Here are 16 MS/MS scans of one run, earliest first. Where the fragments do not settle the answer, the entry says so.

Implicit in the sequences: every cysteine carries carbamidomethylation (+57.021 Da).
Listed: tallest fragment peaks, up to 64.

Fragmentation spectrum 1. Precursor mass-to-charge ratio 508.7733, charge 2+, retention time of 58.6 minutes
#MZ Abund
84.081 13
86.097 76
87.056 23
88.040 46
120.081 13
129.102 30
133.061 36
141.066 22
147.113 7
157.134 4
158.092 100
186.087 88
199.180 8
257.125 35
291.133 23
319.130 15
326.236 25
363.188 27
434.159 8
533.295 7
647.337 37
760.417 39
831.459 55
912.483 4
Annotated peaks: y1 147.113, y3 363.188, y5 533.295, y6 647.337, y7 760.417, y8 831.459, b2 186.087, b3 257.125, y1-18 129.102, a1 87.056, a2 158.092, imm(K-17) 84.081, imm(L/I) 86.097
Candidate: NAALNGISEK
Estimated confidence: very high
Modified residues: none
Precursor mass error: +2.2 ppm
Intensity explained: 73%
Order not shown by the fragments: N1-A2, G6-I7, S8-E9

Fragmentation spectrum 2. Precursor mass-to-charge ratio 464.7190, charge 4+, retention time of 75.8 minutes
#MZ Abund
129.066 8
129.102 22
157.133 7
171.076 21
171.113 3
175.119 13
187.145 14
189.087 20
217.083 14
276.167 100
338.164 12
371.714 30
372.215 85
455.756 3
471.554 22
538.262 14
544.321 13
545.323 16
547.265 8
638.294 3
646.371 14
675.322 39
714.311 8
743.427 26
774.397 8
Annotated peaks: y1 175.119, y2 276.167, y4 538.262, y5 675.322, y5^2 338.164, y6 774.397, y12^3 471.554, y15^3 547.265, b2 217.083, b7 638.294, a2 189.087, internal AG 129.066
Candidate: TDAGVHGCGQVVHFDTR
Estimated confidence: very high
Modified residues: only the fixed ones
Precursor mass error: +2.0 ppm
Intensity explained: 50%
Order not shown by the fragments: T1-D2, A3-V5, H6-G7, C8-V11, F14-D15

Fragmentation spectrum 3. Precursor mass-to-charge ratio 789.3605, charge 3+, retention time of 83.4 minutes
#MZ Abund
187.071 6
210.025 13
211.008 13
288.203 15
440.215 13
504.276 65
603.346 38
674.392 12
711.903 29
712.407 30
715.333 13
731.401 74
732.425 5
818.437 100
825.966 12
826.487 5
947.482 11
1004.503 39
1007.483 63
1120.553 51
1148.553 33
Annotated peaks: y2 288.203, y4 504.276, y5 603.346, y6 674.392, y7 731.401, y8 818.437, y9 947.482, y10 1004.503, y12 1148.553, b8 715.333, internal DA 187.071
Candidate: VSGGSQAQSTDAEGSGESGAVSELR
Estimated confidence: high
Modified residues: none
Precursor mass error: -1.4 ppm
Intensity explained: 63%
Order not shown by the fragments: V1-Q8, S9-E13, G14-S15, S22-E23, L24-R25

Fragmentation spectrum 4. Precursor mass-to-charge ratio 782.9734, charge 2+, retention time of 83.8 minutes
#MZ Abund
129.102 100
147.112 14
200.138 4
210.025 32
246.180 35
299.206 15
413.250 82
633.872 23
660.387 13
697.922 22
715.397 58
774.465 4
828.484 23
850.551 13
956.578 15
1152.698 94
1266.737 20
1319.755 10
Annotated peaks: y1 147.112, y2 246.180, y7 715.397, y8 828.484, y9 956.578, y11 1152.698, y12 1266.737, y12^2 633.872, y13^2 697.922, b3 299.206, b4 413.250, b8 850.551, b13 1319.755, b13^2 660.387, y1-18 129.102, precursor-17^2 774.465, internal AK 200.138
Candidate: VAKNPVKLPSGVEVK
Estimated confidence: very high
Modified residues: none
Precursor mass error: -1.6 ppm
Intensity explained: 94%
Order not shown by the fragments: V1-A2, P5-V6, P9-E13

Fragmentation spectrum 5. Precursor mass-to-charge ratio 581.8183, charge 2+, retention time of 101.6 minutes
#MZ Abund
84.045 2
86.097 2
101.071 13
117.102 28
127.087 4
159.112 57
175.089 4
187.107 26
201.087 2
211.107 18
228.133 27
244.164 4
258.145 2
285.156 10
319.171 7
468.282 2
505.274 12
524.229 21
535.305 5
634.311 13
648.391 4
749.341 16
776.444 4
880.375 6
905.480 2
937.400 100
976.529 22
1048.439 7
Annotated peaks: y5 535.305, y6 648.391, y7 776.444, y8 905.480, y9 976.529, b2 187.107, b3 258.145, a2 159.112, imm(E-18) 84.045, imm(L/I) 86.097, imm(Q) 101.071
Candidate: SVAEQLSTSIK
Estimated confidence: very high
Modified residues: none
Precursor mass error: -1.8 ppm
Intensity explained: 33%
Order not shown by the fragments: S1-V2, S7-K11

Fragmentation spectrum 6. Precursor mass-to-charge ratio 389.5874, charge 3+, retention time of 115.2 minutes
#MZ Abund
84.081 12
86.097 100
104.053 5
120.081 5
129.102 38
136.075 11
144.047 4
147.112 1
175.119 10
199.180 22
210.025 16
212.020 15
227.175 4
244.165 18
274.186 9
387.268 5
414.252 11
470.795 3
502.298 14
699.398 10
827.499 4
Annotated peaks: y1 147.112, y2 244.165, y6 699.398, y7 827.499, y7^2 414.252, y8^2 470.795, b2 227.175, y1-18 129.102, a2 199.180, imm(K-17) 84.081, imm(L/I) 86.097
Candidate: ILIKIDQVPK
Estimated confidence: very high
Modified residues: none
Precursor mass error: -2.6 ppm
Intensity explained: 70%
Order not shown by the fragments: I5-V8

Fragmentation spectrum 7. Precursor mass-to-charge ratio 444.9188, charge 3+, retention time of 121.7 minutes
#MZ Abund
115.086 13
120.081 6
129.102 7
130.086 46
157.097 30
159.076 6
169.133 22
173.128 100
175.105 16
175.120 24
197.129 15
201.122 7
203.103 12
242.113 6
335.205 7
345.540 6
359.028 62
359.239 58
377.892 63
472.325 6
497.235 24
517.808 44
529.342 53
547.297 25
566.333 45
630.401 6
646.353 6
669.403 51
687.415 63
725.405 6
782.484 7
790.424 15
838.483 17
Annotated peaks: y1 175.120, y3 359.239, y4 472.325, y5 529.342, y6 630.401, y7 687.415, b2 203.103, b7 646.353, y7-18 669.403, y7-18^2 335.205, y8-18 782.484, a2 175.105
Candidate: TTTSAAIGTGLALR
Estimated confidence: very high
Modified residues: none
Precursor mass error: -4.7 ppm
Intensity explained: 35%
Order not shown by the fragments: T3-I7, A12-L13

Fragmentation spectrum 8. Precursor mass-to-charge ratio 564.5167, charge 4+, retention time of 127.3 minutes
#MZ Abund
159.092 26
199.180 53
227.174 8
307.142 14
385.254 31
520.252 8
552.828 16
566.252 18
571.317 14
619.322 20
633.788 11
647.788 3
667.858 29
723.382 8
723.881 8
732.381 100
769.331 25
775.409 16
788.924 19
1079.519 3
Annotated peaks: y2 307.142, y4 520.252, y5 619.322, y7 775.409, b10^2 566.252, b11^2 647.788, b13^2 769.331, imm(W) 159.092
Candidate: RSPTFTHGSCYWGVVNVCK
Estimated confidence: high
Modified residues: only the fixed ones
Precursor mass error: -1.5 ppm
Intensity explained: 31%
Order not shown by the fragments: R1-C10, N16-V17, C18-K19

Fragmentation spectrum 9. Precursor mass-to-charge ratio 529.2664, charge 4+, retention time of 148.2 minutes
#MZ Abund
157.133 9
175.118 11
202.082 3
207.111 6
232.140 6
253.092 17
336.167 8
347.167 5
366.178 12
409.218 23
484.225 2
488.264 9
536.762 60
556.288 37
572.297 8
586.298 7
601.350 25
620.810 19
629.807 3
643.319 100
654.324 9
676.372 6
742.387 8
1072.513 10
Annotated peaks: y1 175.118, y3 409.218, y4 556.288, y5 643.319, y6 742.387, b2 253.092, b3 366.178, b6^2 336.167, b11 1072.513, b11^2 536.762, b12^2 586.298, b13^2 629.807, b13-18^2 620.810, internal SN 202.082
Candidate: DHLPHALSSGGVSNVSFSFR
Estimated confidence: very high
Modified residues: none
Precursor mass error: +1.1 ppm
Intensity explained: 79%
Order not shown by the fragments: D1-H2, P4-A6, L7-G11, S18-F19

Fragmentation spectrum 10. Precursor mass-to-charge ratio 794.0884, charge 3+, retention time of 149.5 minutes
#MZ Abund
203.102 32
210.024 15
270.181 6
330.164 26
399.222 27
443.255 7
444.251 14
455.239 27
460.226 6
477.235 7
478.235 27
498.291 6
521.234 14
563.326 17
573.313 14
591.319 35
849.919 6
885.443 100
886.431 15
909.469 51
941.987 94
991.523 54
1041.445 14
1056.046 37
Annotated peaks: y8 909.469, y8^2 455.239, y15^2 849.919, y16^2 885.443, y17^2 941.987, y18^2 991.523, y19^2 1056.046, b3 270.181, b4 399.222, b5 498.291
Candidate: LGVEVIAVDRYANAPAMQVAHR
Estimated confidence: high
Modified residues: none
Precursor mass error: -2.0 ppm
Intensity explained: 63%
Order not shown by the fragments: L1-V3, V8-A14, P15-R22

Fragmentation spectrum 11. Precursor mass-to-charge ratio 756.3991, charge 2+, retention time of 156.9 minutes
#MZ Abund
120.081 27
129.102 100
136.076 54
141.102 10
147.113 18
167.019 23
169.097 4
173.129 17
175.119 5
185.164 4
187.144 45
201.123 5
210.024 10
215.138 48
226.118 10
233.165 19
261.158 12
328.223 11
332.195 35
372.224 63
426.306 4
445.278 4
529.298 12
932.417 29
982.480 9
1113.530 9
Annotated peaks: y1 147.113, y3 372.224, y10 1113.530, b2 215.138, b3 328.223, y1-18 129.102, a2 187.144, internal PQ 226.118, imm(Y) 136.076
Candidate: TLLAMGYYGAVPQK
Estimated confidence: high
Modified residues: none
Precursor mass error: -1.1 ppm
Intensity explained: 61%
Order not shown by the fragments: T1-L2, M5-V11, P12-Q13

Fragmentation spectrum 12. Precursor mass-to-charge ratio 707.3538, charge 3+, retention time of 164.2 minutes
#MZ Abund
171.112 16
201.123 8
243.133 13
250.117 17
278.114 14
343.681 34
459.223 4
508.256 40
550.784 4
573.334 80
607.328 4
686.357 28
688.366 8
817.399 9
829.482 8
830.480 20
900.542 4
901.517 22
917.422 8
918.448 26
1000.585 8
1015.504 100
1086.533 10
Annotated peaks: y5 573.334, y6 688.366, y7 817.399, y8 918.448, y9 1015.504, y9^2 508.256, y10 1086.533, b2 278.114, b8-18 917.422, a2 250.117, internal VA 171.112, internal SL 201.123, internal IE 243.133
Candidate: NYNIESLTVAPTEDPTLSR
Estimated confidence: high
Modified residues: none
Precursor mass error: -1.8 ppm
Intensity explained: 72%
Order not shown by the fragments: N1-Y2, N3-V9, P15-R19

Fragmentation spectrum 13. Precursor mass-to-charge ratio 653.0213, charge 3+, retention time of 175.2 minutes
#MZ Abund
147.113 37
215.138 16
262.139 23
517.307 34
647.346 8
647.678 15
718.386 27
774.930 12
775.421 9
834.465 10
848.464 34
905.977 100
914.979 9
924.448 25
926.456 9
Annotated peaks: y1 147.113, y2 262.139, y8^2 517.307, b8 924.448, b12^2 718.386, b13^2 774.930, b14^2 848.464, b15^2 905.977, precursor-17^3 647.346, precursor-17^3 M+1 647.678
Candidate: GPQNRLEEIRLELFDK
Estimated confidence: very low
Close rivals: GPQNRIEELRLELFDK (very low); GPQNRIEEIRLELFDK (very low)
Leucine and isoleucine cannot be told apart here.

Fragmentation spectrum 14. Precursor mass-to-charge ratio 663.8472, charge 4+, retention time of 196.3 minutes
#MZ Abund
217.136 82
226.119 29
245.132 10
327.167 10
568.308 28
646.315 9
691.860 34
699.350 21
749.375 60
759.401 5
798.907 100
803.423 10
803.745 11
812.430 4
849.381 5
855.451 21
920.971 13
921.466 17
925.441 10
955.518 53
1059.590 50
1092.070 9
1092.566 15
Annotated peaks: y10 1059.590, y13^2 691.860, y14^2 749.375, y15^2 798.907, y16^2 855.451, y17^2 920.971, y20^2 1092.070, y22^3 803.423, b2 245.132, b7 812.430, a2 217.136, internal PQ 226.119, internal PQT 327.167, internal PQTLQ 568.308, internal PQTLQM 699.350, y17^2 M+1 921.466, y20^2 M+1 1092.566
Candidate: MLPQTLQMIVDGEHPKGDVFAVAR
Estimated confidence: high
Modified residues: none
Precursor mass error: +1.3 ppm
Intensity explained: 85%
Order not shown by the fragments: M1-L2, P3-Q4, T5-Q7, G12-H14, P15-R24

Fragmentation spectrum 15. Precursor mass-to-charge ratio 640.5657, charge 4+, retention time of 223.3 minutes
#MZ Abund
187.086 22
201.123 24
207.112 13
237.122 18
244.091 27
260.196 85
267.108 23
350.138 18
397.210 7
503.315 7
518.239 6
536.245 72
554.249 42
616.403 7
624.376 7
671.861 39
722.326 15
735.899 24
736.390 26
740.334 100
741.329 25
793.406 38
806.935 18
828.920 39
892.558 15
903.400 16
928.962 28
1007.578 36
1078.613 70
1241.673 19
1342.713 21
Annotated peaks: y2 260.196, y4 503.315, y5 616.403, y7 892.558, y8 1007.578, y9 1078.613, y10 1241.673, y11 1342.713, y11^2 671.861, y13^2 735.899, y14^2 793.406, y15^2 828.920, b2 267.108, b5 554.249, b6 740.334, b7 903.400, b13^2 741.329, b5-18 536.245, b6-18 722.326, internal ADG 244.091
Candidate: EHTSVWYADGATYADYLLKDLK
Estimated confidence: very high
Modified residues: none
Precursor mass error: +0.3 ppm
Intensity explained: 79%
Order not shown by the fragments: E1-H2, T3-V5, G10-A11, Y16-L17, K19-D20, L21-K22

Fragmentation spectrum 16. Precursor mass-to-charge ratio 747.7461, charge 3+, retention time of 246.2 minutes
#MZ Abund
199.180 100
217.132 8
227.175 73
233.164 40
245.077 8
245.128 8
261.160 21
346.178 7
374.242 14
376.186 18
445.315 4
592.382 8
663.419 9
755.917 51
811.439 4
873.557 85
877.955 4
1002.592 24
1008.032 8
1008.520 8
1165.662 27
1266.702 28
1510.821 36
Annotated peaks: y4 445.315, y5 592.382, y6 663.419, y8 873.557, y9 1002.592, y10 1165.662, y11 1266.702, y13 1510.821, y13^2 755.917, y15^2 877.955, y17^2 1008.032, b2 227.175, b3 374.242, y14-18^2 811.439, a2 199.180, internal PF-28 217.132, internal LF-28 233.164, internal DE 245.077, internal PF 245.128, internal LF 261.160, internal PFT 346.178, internal FLD 376.186
Candidate: LLFLDEPFTYEPLAFGLKK
Estimated confidence: very high
Modified residues: none
Precursor mass error: +1.4 ppm
Intensity explained: 99%
Order not shown by the fragments: D5-E6, P7-F8, P12-L13, G16-K19

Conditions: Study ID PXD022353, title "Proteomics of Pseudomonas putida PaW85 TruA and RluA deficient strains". Material from Pseudomonas putida KT2440 was analysed. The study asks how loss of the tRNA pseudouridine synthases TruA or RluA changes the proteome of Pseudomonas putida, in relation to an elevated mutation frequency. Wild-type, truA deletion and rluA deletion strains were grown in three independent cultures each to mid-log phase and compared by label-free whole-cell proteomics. Recorded for this sample: strain: PaW85 (KT2440 isogenic); material: whole cells; genotype: wild type; medium: M9 glucose + casamino acids; time: mid-log phase. The digesting enzyme was trypsin. Tandem mass spectra were obtained on LTQ Orbitrap XL.